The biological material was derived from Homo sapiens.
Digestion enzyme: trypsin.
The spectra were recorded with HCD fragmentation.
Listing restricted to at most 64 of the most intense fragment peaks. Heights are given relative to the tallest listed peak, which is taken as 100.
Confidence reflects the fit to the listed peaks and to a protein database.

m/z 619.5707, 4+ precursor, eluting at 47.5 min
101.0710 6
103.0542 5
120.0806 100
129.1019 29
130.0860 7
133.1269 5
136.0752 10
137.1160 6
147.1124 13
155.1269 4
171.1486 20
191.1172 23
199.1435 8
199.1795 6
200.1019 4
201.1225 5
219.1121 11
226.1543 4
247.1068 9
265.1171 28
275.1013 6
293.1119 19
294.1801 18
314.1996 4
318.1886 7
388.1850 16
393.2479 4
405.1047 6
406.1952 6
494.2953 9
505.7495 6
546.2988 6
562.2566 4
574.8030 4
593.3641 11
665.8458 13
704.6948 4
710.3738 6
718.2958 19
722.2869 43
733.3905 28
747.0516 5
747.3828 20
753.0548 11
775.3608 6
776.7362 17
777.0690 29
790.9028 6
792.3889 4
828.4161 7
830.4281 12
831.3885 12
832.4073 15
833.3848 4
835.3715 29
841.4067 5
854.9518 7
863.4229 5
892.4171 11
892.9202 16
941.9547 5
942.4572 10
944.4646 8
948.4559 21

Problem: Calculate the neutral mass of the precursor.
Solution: Subtract 1.00728 from the m/z and multiply the result by 4: 2474.254 Da.

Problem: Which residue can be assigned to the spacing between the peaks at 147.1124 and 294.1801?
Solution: Spacing 147.0677 -> phenylalanine (F), residue mass 147.0684.

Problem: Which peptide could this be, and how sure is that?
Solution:
  FAQEYKKDPDRGYGAGVVTVFK | 99%

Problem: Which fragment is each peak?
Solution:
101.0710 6 immonium Q
103.0542 5 n/a
120.0806 100 immonium F
129.1019 29 y(1)-H2O
130.0860 7 y(1)-NH3
133.1269 5 n/a
136.0752 10 immonium Y
137.1160 6 n/a
147.1124 13 y(1)
155.1269 4 n/a
171.1486 20 internal VV-CO
191.1172 23 a(2)
199.1435 8 internal VV
199.1795 6 n/a
200.1019 4 internal AQ
201.1225 5 internal VT
219.1121 11 b(2)
226.1543 4 n/a
247.1068 9 n/a
265.1171 28 internal EY-CO
275.1013 6 internal EY-H2O
293.1119 19 internal EY
294.1801 18 y(2)
314.1996 4 n/a
318.1886 7 n/a
388.1850 16 n/a
393.2479 4 y(3)
405.1047 6 n/a
406.1952 6 n/a
494.2953 9 y(4)
505.7495 6 b(8)++
546.2988 6 n/a
562.2566 4 n/a
574.8030 4 n/a
593.3641 11 y(5)
665.8458 13 n/a
704.6948 4 n/a
710.3738 6 y(19)+++
718.2958 19 n/a
722.2869 43 n/a
733.3905 28 y(14)++
747.0516 5 n/a
747.3828 20 n/a
753.0548 11 y(20)+++
775.3608 6 n/a
776.7362 17 y(21)+++
777.0690 29 y(21)+++ M+1
790.9028 6 y(15)++
792.3889 4 n/a
828.4161 7 n/a
830.4281 12 n/a
831.3885 12 n/a
832.4073 15 n/a
833.3848 4 n/a
835.3715 29 n/a
841.4067 5 n/a
854.9518 7 y(16)++
863.4229 5 n/a
892.4171 11 b(16)++
892.9202 16 b(16)++ M+1
941.9547 5 b(17)++
942.4572 10 b(17)++ M+1
944.4646 8 n/a
948.4559 21 n/a

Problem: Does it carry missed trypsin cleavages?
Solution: 3, on the C-terminal side of K6, K7 and R11.